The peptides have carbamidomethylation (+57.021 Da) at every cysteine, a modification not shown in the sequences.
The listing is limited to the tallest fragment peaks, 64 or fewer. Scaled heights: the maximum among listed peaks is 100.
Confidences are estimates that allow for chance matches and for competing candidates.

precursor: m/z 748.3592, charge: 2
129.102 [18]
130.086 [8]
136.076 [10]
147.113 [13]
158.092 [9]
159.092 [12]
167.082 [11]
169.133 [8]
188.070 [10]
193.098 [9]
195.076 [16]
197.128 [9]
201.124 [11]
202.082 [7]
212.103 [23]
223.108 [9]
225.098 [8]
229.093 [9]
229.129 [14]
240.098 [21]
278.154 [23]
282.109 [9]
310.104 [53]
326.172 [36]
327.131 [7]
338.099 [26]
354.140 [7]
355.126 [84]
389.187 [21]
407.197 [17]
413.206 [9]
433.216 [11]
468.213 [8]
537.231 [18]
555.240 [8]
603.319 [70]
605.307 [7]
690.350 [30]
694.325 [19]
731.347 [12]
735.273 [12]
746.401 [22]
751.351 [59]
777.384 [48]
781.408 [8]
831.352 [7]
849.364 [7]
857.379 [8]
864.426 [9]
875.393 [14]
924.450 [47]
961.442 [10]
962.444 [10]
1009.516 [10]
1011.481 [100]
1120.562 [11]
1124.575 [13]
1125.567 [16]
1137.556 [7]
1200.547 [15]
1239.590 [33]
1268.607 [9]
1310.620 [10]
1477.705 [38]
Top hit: no peptide assigned

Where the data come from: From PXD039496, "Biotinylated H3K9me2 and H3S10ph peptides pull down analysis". The sample material stems from Mus musculus. Cleaved with trypsin. Instrument for these spectra: Orbitrap Fusion Lumos. Multiply charged fragments may be listed at their singly charged m/z, since the data were charge-deconvoluted.